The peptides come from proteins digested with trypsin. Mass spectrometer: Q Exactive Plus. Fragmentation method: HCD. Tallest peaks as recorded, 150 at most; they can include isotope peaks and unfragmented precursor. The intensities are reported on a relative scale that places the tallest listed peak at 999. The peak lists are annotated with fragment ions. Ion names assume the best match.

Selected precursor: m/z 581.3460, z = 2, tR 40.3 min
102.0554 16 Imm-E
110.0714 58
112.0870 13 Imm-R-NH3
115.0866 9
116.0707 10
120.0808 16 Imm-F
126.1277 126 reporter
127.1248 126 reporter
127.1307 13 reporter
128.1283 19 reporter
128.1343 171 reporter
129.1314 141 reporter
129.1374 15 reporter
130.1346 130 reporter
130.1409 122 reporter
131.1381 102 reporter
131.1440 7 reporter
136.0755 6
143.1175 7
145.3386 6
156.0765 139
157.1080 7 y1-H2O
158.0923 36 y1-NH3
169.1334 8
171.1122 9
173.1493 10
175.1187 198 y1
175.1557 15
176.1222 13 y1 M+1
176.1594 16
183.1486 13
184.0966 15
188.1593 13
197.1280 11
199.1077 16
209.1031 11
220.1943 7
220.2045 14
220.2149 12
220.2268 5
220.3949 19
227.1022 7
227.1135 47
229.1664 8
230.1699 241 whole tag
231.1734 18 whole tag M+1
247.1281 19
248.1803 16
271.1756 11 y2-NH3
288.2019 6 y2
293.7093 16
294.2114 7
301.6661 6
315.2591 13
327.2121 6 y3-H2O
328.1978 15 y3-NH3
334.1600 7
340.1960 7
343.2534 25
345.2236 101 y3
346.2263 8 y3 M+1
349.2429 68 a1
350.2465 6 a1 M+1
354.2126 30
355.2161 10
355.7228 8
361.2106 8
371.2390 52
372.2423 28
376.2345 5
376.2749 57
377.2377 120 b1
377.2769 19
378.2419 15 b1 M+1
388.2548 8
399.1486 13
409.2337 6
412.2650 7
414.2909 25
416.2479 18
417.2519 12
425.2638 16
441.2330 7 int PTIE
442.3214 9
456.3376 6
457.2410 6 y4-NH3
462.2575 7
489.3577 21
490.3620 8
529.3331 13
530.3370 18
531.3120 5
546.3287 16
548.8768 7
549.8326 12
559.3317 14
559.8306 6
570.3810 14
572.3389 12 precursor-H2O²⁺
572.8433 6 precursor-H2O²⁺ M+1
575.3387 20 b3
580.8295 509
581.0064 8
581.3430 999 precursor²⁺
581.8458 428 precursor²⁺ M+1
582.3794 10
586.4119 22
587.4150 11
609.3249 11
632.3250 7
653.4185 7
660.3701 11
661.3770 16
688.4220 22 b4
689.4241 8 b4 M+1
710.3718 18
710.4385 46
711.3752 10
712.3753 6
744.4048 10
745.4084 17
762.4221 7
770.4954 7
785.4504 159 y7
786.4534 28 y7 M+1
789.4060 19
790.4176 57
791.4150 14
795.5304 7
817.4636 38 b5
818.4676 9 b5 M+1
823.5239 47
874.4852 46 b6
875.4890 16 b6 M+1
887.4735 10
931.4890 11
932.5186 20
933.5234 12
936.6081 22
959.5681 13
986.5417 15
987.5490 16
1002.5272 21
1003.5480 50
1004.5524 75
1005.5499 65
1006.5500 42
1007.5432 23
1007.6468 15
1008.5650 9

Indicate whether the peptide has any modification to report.
Yes: a TMT 6/10/11-plex tag on the N-terminus.

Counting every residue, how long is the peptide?
The peptide has 8 residues.

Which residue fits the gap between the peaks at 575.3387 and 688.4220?
The two peaks differ by 113.0833; this matches leucine or isoleucine (L/I), residue mass 113.0841.

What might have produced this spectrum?
(+229.16)-FPTIEGIR (prob. 99%)

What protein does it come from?
Lrp/AsnC family transcriptional regulator (DQK91_05615, A0A6P1ZI76), residues 60 to 67.

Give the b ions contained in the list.
b1, b3, b4, b5 and b6.